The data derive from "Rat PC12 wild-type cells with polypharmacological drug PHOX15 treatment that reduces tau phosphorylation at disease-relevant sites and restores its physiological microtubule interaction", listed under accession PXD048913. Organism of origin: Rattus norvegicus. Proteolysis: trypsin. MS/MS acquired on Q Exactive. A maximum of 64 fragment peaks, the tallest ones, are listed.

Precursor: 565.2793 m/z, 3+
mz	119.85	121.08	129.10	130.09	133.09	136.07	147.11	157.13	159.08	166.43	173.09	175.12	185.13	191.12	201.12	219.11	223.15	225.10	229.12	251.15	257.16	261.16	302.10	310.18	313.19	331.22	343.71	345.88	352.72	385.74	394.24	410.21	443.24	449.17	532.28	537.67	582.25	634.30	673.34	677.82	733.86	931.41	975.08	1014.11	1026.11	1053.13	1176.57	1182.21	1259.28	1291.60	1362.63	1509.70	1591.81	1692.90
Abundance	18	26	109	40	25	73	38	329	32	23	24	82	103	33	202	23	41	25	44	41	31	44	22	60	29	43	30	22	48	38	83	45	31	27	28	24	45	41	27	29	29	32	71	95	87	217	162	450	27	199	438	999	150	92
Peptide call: ALFADDIEEMVERR
Estimated confidence: very high
PTMs: none; Formula: C72H116N20O25S; Intensity explained: 56%; Cleavages seen: 7 of 13; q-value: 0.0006; From protein: Zinc phosphodiesterase ELAC protein 2 (Elac2, Q8CGS5); Residues: 768-781; Species: Rattus norvegicus; Neutral mass: 1692.816 Da
Fragment ions: 157.13 a2, 175.12 y1, 185.13 b2, 191.12 int. FA-CO, 201.12 int. DI-CO, 219.11 int. FA, 229.12 int. DI, 261.16 int. LF, 302.10 int. ADD, 331.22 y2, 410.21 y6 2+, 443.24 y3-NH3, 449.17 int. FADD, 673.34 y5-NH3, 1176.57 y9, 1291.60 y10, 1362.63 y11, 1509.70 y12